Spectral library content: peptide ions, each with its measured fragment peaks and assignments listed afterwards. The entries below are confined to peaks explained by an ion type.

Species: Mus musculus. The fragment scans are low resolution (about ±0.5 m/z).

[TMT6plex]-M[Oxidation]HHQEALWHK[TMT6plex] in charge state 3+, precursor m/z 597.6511
110.07  30 immonium H
257.17  49 y2++
350.22  6 y3++
376.28  100 y1
513.34  48 y2
699.44  18 y3
700.44  6 y3 isotope
751.32  15 a4
979.43  27 b6
980.43  14 b6 isotope
994.53  23 y6-H2O
995.54  13 y6-H2O isotope
1012.55  4 y6
1092.51  5 b7
Reliability: 0.90